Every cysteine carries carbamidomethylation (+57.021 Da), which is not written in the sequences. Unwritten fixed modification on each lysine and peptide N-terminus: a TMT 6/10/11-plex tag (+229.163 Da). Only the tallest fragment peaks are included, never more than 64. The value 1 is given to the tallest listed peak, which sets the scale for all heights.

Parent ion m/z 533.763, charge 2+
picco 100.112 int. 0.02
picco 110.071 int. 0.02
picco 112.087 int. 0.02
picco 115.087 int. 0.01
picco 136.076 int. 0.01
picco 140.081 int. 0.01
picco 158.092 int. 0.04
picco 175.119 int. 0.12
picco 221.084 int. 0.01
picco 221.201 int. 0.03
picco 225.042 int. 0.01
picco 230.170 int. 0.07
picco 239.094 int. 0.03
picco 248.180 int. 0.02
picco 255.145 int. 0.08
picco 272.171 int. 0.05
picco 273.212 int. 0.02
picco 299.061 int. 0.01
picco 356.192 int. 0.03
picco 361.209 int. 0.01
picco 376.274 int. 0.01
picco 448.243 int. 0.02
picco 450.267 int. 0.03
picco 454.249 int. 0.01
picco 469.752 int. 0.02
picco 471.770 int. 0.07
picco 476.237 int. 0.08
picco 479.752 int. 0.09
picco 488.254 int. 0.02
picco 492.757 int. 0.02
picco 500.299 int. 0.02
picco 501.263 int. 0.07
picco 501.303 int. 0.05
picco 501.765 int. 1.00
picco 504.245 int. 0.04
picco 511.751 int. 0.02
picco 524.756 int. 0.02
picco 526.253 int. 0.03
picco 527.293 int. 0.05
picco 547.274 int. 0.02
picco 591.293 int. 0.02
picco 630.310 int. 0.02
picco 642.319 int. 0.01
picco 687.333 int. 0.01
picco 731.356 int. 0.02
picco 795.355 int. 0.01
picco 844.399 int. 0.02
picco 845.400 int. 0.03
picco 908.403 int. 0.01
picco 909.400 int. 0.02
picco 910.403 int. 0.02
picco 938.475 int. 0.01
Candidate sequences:
1) MDAM(ox)TPR, very strong
Modifications: oxidation on M4
Chemical formula: C40[13C]4H76N11[15N]O14S2
Explained intensity: 67%
Bond coverage: 5 of 6
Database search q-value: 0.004
Protein match: ATP-dependent protease ATPase subunit HslU (hslU, A0A6P1ZLK7)
Observed mass: 1065.511 Da
Specificity: one end was not made by the enzyme
Order not shown by the fragments: M4-T5
What each peak is:
112.09,immonium R-NH3
158.09,y1-NH3+
175.12,y1+
230.17,whole tag
255.15,y2-NH3+
272.17,y2+
356.19,y3-NH3+
361.21,b1+
448.24,a2+
476.24,b2+
501.77,p-CH4SO++
524.76,p-H2O++
527.29,y5-CH4SO+
547.27,b3+
591.29,y5+
630.31,b4-CH4SO+
642.32,y6-CH4SO+
731.36,b5-CH4SO+
795.36,b5+

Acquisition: The sample derives from Oceanidesulfovibrio marinus. Experimental condition: run type: fraction series; strain: CS1; material: cells. The proteins were cleaved with trypsin. Spectra were acquired by HCD fragmentation; the instrument was Q Exactive Plus.